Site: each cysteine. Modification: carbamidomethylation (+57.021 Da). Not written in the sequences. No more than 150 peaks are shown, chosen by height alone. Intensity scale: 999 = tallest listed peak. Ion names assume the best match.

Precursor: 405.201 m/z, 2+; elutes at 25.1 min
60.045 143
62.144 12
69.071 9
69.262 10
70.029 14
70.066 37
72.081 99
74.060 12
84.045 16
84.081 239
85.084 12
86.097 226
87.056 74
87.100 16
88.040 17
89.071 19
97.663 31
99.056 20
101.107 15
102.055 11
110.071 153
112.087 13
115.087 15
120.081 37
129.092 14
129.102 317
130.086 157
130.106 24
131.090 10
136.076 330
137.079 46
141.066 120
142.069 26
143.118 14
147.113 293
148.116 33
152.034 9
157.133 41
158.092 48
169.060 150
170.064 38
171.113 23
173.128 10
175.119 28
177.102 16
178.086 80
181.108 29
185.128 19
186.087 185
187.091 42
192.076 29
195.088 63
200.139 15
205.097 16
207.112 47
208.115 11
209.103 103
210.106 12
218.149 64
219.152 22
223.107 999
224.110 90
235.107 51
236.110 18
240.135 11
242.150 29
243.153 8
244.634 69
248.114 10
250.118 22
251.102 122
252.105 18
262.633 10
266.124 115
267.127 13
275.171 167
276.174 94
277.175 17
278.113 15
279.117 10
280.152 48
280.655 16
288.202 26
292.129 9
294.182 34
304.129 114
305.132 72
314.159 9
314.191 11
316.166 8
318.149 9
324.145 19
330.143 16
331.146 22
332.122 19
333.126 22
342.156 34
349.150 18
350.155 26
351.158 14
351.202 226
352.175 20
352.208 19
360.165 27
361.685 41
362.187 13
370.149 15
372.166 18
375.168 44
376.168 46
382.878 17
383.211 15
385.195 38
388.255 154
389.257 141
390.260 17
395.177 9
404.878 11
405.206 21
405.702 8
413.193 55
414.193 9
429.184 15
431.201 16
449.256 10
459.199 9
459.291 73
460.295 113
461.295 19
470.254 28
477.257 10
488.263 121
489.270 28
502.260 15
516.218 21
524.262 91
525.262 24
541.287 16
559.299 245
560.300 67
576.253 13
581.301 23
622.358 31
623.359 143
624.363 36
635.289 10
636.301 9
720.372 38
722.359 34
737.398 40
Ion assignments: 60.045 = a1, 84.081 = imm K-NH3, 85.084 = imm K-NH3 isotope, 101.107 = imm K, 110.071 = imm H, 120.081 = imm F, 129.102 = y1-H2O, 130.086 = y1-NH3, 130.106 = y1-H2O isotope, 131.090 = y1-NH3 isotope, 136.076 = imm Y, 137.079 = imm Y isotope, 147.113 = y1, 148.116 = y1 isotope, 177.102 = internal-GF-CO, 181.108 = internal-AH-CO, 195.088 = internal-HG, 205.097 = internal-GF, 207.112 = internal-YA-CO, 208.115 = internal-YA-CO isotope, 209.103 = internal-AH, 210.106 = internal-AH isotope, 223.107 = a2, 224.110 = a2 isotope, 235.107 = internal-YA, 236.110 = internal-YA isotope, 244.634 = y4²⁺, 251.102 = b2, 252.105 = b2 isotope, 266.124 = internal-AHG, 267.127 = internal-AHG isotope, 280.152 = y5²⁺, 280.655 = y5²⁺ isotope, 294.182 = y2, 304.129 = b3-H2O, 342.156 = internal-HGF, 351.202 = y3, 352.208 = y3 isotope, 361.685 = y6²⁺, 362.187 = y6²⁺ isotope, 372.166 = internal-YAH, 413.193 = internal-AHGF, 414.193 = internal-AHGF isotope, 429.184 = internal-YAHG, 431.201 = a4, 459.199 = b4, 488.263 = y4, 489.270 = y4 isotope, 516.218 = b5, 559.299 = y5, 560.300 = y5 isotope, 722.359 = y6
Ranking:
1. SYAHGFK (99%)
Chemical formula: C38H52N10O10
Monoisotopic mass: 808.3868 Da
Bonds covered: 6 of 6
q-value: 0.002
Precursor neutral mass: 808.387 Da
Specificity: one end was not made by the enzyme

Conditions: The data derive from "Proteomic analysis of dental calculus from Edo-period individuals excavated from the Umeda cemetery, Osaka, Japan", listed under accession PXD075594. Experimental condition: organism: Homo sapiens; material: dental calculus (archaeological). enzyme=trypsin. Acquisition: HCD on Q Exactive Plus.